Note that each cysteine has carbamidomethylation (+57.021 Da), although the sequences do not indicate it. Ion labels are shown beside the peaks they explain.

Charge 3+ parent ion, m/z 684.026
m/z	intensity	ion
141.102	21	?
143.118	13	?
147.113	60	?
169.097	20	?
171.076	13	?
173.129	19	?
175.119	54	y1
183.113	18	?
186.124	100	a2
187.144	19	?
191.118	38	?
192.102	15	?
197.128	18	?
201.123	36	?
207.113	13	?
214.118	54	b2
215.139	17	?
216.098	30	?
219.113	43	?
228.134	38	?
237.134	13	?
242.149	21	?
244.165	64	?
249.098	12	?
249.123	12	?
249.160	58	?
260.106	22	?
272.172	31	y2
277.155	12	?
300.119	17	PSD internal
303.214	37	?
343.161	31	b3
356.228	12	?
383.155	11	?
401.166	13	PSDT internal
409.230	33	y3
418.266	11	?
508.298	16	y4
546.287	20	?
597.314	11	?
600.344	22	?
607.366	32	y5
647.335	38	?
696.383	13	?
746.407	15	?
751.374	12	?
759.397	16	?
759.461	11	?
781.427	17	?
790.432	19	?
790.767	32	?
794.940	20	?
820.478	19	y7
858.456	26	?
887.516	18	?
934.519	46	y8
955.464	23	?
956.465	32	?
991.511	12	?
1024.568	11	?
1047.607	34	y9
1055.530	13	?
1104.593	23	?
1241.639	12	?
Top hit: NVEFPSDTLINNVVVHPR - 99%
Molecular formula: C91H144N26O28
Calculated monoisotopic mass: 2049.0643 Da
Share of listed intensity explained: 30%
Bonds covered: 10 of 17
Protein: Plexin b2a, tandem duplicate 1 (LOC127358667, A0A8C4EG40)
Protein positions: 26-43
Species: Dicentrarchus labrax
Measured neutral mass: 2049.056 Da
Residues whose order the peaks leave open: N1-V2, F4-L9, N12-V13

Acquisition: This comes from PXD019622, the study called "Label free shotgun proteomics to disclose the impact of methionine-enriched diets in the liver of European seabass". The origin of the sample is Dicentrarchus labrax. Cleavage enzyme: trypsin. Source instrument: Q Exactive.